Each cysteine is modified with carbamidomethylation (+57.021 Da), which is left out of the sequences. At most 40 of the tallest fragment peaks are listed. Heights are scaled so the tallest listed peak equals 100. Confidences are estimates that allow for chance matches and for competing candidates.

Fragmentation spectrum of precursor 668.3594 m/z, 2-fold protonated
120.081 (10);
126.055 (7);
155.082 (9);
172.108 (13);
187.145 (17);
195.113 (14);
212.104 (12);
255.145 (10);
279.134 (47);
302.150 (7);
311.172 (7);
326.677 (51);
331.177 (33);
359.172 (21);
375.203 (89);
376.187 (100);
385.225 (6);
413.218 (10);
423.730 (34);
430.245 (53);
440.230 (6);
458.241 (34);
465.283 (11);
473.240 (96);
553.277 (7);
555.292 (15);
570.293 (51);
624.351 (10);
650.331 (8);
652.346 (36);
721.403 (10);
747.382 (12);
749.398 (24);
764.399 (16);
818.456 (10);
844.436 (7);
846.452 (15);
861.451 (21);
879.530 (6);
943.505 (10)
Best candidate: (+42.01)-PRPPPPPPPGER (prob. 0.90)
Intensity explained: 36%; Precursor neutral mass: 1334.704 Da; Stretches of unproven order: P1-P3, P9-R12
Annotation: 458.241 y4 | 555.292 y5 | 652.346 y6 | 326.677 y6²⁺ | 749.398 y7 | 375.203 y7²⁺ | 846.452 y8 | 423.730 y8²⁺ | 943.505 y9 | 440.230 y4-H2O | 155.082 internal PG | 195.113 internal PP

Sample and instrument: Sample: Homo sapiens. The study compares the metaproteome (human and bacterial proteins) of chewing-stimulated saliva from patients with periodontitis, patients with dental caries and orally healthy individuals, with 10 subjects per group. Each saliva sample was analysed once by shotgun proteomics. Conditions of this sample: material: stimulated saliva; extract: LysC and trypsin digest; method: nano-LC C18 reversed phase, Q Exactive HF, top12 DDA HCD. MS2 fragmentation method: HCD.